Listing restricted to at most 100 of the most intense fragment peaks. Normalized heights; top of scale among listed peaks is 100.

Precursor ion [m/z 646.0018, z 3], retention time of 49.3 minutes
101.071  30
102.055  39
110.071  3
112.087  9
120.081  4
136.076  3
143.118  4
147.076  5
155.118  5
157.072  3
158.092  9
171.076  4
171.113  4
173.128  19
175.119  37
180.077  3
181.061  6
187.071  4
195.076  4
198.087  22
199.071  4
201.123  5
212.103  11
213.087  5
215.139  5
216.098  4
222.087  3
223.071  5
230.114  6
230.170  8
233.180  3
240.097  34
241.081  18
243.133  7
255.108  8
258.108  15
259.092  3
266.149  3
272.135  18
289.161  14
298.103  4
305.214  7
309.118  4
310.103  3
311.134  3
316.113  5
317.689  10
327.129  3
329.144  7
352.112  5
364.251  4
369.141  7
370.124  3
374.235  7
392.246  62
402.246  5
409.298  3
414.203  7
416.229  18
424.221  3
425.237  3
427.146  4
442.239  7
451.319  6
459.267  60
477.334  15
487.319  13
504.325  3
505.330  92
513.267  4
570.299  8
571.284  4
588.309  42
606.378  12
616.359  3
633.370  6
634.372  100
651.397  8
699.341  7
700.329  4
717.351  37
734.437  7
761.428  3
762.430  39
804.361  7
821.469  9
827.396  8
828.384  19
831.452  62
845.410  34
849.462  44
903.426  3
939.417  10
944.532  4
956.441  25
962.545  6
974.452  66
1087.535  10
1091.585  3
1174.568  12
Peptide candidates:
#1 [+304.2071]-SIEQSIEQEEGLNR	99%
Molecular formula: C74[13C]7H135N21[15N]2O31
Calculated mass: 1934.9870 Da
Cleavages seen: 13 of 13
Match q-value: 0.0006
Protein: Syntaxin-1A (STX1A, Q16623)
Residues: 95-108
Fragment ions:
ion	m/z
immonium Q	101.07
immonium E	102.06
immonium R-NH3	112.09
internal GL-CO	143.12
y(1)-NH3	158.09
internal GL	171.11
internal SI-CO	173.13
y(1)	175.12
internal EG	187.07
internal QS-H2O	198.09
internal SI	201.12
internal IE-CO	215.14
internal QS	216.10
internal EQ-CO	230.11
internal EQ-H2O	240.10
internal EE-H2O	241.08
internal IE	243.13
internal EQ	258.11
internal EE	259.09
y(2)-NH3	272.14
y(2)	289.16
internal EEG-H2O	298.10
tag ion	305.21
internal EEG	316.11
a(1)	364.25
b(1)	392.25
y(3)	402.25
y(7)-H2O²⁺	414.20
y(4)-NH3	442.24
y(4)	459.27
a(2)	477.33
b(2)-H2O	487.32
b(2)	505.33
y(5)-H2O	570.30
y(5)-NH3	571.28
y(5)	588.31
a(3)	606.38
b(3)-H2O	616.36
b(3)	634.37
y(6)-H2O	699.34
y(6)-NH3	700.33
y(6)	717.35
a(4)	734.44
b(4)	762.43
a(5)	821.47
y(7)-H2O	827.40
y(7)-NH3	828.38
b(5)-H2O	831.45
y(7)	845.41
b(5)	849.46
b(6)-H2O	944.53
y(8)-H2O	956.44
b(6)	962.55
y(8)	974.45
y(9)	1087.54
b(7)	1091.59
y(10)	1174.57

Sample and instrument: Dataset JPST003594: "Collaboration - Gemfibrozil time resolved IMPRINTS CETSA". Species: Homo sapiens. Protease used: trypsin. Precursors were fragmented using HCD; instrument: Q Exactive.